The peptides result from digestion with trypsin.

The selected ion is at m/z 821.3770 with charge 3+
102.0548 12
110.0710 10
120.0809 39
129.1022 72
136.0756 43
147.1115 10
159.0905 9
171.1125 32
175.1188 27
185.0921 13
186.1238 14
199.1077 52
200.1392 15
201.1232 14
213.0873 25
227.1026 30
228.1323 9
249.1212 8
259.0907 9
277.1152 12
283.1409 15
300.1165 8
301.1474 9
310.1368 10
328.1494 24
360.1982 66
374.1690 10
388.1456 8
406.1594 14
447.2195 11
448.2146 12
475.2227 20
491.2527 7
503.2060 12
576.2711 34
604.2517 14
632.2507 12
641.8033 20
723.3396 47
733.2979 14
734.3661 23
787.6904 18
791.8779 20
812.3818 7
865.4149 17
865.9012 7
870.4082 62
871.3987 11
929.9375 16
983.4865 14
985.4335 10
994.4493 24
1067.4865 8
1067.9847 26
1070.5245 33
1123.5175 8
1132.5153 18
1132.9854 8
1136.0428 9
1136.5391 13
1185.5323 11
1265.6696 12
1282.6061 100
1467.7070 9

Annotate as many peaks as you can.
Imm-E at 102.0548, Imm-F at 120.0809, a2 at 171.1125, y1 at 175.1188, internal PD-CO at 185.0921, internal GK at 186.1238, b2 at 199.1077, internal SL at 201.1232, internal PD at 213.0873, internal PE at 227.1026, internal FT at 249.1212, internal EE at 259.0907, internal EF at 277.1152, internal PDS at 300.1165, internal N(deam)GK at 301.1474, b3-H2O at 310.1368, b3 at 328.1494, y3 at 360.1982, internal PEF at 374.1690, internal EFE at 406.1594, a4 at 447.2195, internal FN(deam)GK at 448.2146, b4 at 475.2227, y5 at 576.2711, b5 at 604.2517, internal PEFEE at 632.2507, y11++ at 641.8033, y6 at 723.3396, b6 at 733.2979, y13++ at 734.3661, y20+++ at 787.6904, y14++ at 791.8779, y15++ at 865.4149, y7 at 870.4082, y16++ at 929.9375, y8 at 983.4865, b17-H2O++ at 985.4335, b17++ at 994.4493, y18++ at 1067.9847, y9 at 1070.5245, y19-H2O++ at 1123.5175, y19++ at 1132.5153, y11 at 1282.6061, y13 at 1467.7070

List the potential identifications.
TPEFEEFN(deam)GKPDSLFFTDGQR (confidence 99%)